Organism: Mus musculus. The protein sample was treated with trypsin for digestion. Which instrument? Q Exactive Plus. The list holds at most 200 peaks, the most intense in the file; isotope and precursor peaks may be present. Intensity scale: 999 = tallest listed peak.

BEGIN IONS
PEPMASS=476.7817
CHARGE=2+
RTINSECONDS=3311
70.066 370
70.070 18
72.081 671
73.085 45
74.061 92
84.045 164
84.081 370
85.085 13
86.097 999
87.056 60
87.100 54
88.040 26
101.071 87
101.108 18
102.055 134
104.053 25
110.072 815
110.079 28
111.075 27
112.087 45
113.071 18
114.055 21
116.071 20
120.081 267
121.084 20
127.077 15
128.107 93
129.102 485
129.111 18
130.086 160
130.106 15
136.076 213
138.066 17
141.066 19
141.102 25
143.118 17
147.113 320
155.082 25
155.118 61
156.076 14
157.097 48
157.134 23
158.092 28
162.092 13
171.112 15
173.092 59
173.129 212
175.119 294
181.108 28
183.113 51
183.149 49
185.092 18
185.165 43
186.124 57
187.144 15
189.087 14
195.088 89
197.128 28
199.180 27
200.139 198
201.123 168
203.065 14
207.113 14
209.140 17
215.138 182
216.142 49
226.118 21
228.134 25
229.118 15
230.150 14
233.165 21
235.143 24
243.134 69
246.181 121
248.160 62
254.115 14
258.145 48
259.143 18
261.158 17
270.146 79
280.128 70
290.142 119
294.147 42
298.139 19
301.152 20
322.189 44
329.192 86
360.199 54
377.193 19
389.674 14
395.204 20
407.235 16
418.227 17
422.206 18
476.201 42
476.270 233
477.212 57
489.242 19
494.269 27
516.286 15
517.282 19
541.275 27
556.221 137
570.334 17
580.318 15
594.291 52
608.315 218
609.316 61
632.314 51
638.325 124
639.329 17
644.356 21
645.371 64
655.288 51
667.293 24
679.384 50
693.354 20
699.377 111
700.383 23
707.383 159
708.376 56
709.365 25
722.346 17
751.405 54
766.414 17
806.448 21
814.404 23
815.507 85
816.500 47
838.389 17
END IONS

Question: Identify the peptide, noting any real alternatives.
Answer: HGLSVNVVK
ID confidence: confident, 99%
Other candidates: none close

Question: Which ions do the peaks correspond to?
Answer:
- y1+, 147.11
- y2+, 246.18
- y4++, 230.15
- b2+, 195.09
- b4+, 395.20
- b5+, 494.27
- b6+, 608.32
- b7+, 707.38
- b8+, 806.45
- y1-H2O+, 129.10
- y1-NH3+, 130.09
- b4-H2O+, 377.19
- a6+, 580.32
- a7+, 679.38
- int. GLS, 258.15
- int. SVN, 301.15
- immonium V, 72.08
- immonium K-NH3, 84.08
- immonium L/I, 86.10
- immonium N, 87.06
- immonium K, 101.11
- immonium H, 110.07
- immonium V iso1, 73.09
- immonium K-NH3 iso1, 85.09
- immonium L/I iso1, 87.10
- immonium H iso1, 111.08
- y1-H2O+ iso1, 130.11
- b6+ iso1, 609.32